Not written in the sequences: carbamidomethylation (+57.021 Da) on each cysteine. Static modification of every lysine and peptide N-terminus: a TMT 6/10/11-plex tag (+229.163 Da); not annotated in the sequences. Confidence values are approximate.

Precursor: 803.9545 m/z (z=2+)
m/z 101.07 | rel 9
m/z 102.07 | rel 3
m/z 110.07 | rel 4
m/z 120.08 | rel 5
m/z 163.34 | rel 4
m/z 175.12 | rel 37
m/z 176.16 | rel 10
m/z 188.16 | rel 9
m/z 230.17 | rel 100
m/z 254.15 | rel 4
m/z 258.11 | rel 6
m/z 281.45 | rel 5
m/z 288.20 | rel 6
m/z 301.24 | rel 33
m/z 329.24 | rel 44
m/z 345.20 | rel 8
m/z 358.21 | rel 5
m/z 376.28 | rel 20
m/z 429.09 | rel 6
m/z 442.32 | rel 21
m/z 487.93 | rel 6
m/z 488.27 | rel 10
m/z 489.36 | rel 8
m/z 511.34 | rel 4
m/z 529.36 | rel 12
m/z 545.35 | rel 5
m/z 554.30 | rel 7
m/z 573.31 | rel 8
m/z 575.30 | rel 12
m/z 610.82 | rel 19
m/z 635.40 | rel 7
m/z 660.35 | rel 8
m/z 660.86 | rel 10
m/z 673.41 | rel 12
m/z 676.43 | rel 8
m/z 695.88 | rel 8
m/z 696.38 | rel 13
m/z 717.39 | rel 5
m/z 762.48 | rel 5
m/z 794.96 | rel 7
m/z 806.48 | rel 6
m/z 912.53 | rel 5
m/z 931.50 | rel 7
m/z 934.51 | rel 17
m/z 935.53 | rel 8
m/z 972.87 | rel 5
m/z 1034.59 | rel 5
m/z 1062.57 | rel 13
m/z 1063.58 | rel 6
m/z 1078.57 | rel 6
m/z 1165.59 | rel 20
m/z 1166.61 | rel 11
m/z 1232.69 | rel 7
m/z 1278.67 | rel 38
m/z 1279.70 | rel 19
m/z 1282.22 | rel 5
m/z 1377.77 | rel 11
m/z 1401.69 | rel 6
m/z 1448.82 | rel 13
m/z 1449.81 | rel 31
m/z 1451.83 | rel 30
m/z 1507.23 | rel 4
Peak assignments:
  230.17 whole tag
  329.24 b1
  1278.67 y11
  175.12 y1
  301.24 a1
  442.32 b2
  1165.59 y10
  934.51 b6
  1062.57 b7
  529.36 b3
  673.41 y6
  101.07 immonium Q
  676.43 b4
  794.96 parent-H2O++
  931.50 y8
  1232.69 b9
  1078.57 y9
  288.20 y2
  120.08 immonium F
  358.21 y3-NH3
  545.35 y5
  511.34 b3-H2O
Interpretation: VISFEEQVASIR
ID confidence: confident
Monoisotopic mass: 1605.8929 Da
Error: +1.0 ppm
Backbone bonds with an ion: 9 of 11
Protein: COP9 signalosome complex subunit 4 (Cops4, Q68FS2)
Protein positions: 96-107
Taxon: Rattus norvegicus
Neutral mass: 1605.894 Da

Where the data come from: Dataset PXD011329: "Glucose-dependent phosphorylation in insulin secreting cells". Taxonomy: Rattus norvegicus. Experimental condition: strain: INS-1E; material: cell lysate; medium: Krebs-Ringer bicarbonate HEPES buffer; multiplexed conditions: high glucose 16.7 mM and low glucose 2.5 mM at 5, 30 and 60 min. The peptides result from digestion with trypsin. Spectra were acquired on LTQ Orbitrap Elite.